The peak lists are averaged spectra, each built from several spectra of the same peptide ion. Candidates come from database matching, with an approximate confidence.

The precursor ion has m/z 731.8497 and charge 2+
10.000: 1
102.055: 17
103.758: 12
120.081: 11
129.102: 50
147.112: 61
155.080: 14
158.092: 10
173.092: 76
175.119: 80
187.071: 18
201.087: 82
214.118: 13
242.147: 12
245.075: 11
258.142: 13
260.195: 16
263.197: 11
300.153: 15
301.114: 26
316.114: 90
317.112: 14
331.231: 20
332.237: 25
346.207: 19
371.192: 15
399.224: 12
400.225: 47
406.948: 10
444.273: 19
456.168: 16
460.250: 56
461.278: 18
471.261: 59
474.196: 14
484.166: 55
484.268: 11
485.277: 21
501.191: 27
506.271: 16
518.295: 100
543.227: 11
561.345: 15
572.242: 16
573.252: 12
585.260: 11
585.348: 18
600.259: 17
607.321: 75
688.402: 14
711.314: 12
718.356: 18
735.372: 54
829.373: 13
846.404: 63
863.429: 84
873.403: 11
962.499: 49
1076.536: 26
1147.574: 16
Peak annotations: 102.055 imm(E), 120.081 imm(F), 129.102 y1-H2O, 147.112 y1, 173.092 a2, 187.071 internal-DA, 201.087 b2, 214.118 internal-NV, 245.075 internal-ED, 258.142 y2-NH3, 301.114 internal-DAN, 316.114 b3, 317.112 b3 M+1, 346.207 y3, 460.250 y4, 484.166 b5-NH3, 501.191 b5, 600.259 b6, 607.321 y5, 718.356 y6-NH3, 735.372 y6, 846.404 y7-NH3, 863.429 y7, 962.499 y8, 1076.536 y9, 1147.574 y10
Proposed peptides:
#1 AEDANVQQFNAQK (prob. 99%)
PTMs: none
Molecular formula: C61H95N19O23
Explained intensity: 60%
Taxon: Escherichia coli
Order not shown by the fragments: A1-E2, A11-Q12

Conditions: The sample derives from Escherichia coli. MS/MS fragmentation: HCD.